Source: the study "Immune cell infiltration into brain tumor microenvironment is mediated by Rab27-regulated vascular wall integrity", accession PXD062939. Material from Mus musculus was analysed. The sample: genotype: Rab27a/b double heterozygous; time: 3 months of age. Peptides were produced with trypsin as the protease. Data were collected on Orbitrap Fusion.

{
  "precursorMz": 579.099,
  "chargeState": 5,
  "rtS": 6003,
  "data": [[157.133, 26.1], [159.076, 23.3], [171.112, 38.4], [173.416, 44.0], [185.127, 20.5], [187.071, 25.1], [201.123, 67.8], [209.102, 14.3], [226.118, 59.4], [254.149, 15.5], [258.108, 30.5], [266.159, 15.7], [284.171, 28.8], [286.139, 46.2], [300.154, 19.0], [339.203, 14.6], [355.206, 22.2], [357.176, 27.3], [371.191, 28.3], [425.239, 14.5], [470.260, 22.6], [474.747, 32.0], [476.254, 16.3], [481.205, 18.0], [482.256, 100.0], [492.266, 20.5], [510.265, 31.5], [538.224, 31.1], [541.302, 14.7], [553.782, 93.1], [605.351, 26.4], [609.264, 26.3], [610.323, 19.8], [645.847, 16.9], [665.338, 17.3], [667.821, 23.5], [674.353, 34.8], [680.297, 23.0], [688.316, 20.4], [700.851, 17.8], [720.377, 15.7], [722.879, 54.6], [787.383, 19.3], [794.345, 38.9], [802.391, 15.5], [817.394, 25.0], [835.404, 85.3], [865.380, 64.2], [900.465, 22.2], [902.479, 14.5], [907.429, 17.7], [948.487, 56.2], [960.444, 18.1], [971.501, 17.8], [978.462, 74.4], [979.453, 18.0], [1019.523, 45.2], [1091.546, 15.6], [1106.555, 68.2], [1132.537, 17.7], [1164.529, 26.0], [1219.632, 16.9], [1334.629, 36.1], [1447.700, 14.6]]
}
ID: VADALANAAGHLDDLPGALSALS[Formyl]DLHAHK
Confidence in the match: fairly confident, 90%
Formula: C125H199N37O42
Theoretical neutral mass: 2890.4573 Da
Share of listed intensity explained: 69%
Observed mass: 2890.459 Da
Order not fixed by the main ion series: V1-A2, N7-D14, H28-K29
Identified fragments:
y14^3 482.256
y10^2 553.782
y7 835.404
y10 1106.555
LS internal 201.123
PGA internal 226.118
y8 948.487
y14^2 722.879
b3 286.139
y9 1019.523
b2 171.112
b14 1334.629
y13^2 674.353
y8^2 474.747
y9^2 510.265
ADA internal 258.108
y2 284.171
ADAL internal 371.191
b4 357.176
y5 605.351
AL-28 internal 157.133
AD internal 187.071
y7-18 817.394
b14^2 667.821
SA internal 159.076
b5 470.260
y3 355.206
AL internal 185.127
y4 492.266
y11^2 610.323
DAL internal 300.154
HLDD internal 481.205
y12^2 645.847
y11 1219.632
y6 720.377
y2-18 266.159
b6 541.302
LPGA internal 339.203
HA internal 209.102